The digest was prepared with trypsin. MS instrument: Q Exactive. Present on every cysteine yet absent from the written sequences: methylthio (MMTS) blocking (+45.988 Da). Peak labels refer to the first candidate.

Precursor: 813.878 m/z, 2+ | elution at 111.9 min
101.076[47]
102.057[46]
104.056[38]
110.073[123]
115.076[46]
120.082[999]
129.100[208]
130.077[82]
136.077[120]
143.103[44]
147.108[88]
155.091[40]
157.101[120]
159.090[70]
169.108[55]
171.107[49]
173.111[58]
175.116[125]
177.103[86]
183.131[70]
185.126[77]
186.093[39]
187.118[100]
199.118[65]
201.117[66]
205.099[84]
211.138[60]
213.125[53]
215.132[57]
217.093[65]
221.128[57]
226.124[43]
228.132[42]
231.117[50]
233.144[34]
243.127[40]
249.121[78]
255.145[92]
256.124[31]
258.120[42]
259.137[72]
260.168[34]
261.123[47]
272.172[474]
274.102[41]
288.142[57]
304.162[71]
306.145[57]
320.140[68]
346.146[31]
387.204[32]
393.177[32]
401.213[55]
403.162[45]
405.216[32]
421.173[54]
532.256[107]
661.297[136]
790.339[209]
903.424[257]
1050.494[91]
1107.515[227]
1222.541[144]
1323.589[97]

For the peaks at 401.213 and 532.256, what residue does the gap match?
Taking the difference yields 131.043, in agreement with methionine (M), residue mass 131.040.

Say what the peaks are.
{"y1 +R": 175.116, "y2 +P": 272.172, "y3 +E": 401.213, "y4 +M": 532.256, "y5 +E": 661.297, "y6 +E": 790.339, "y7 +L": 903.424, "y8 +F": 1050.494, "y9 +G": 1107.515, "y10 +D": 1222.541, "y11 +T": 1323.589, "b3 +VGF": 304.162, "b4 +T": 405.216, "y2-NH3": 255.145, "b4-H2O": 387.204, "a2": 129.100, "int. GF-CO": 177.103, "int. GF": 205.099, "int. TDG": 274.102, "int. GFT": 306.145, "int. GFTD": 421.173, "immonium F": 120.082}

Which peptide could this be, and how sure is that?
VGFTDGFLEEMEPR
Match confidence: 99%
Alternatives: none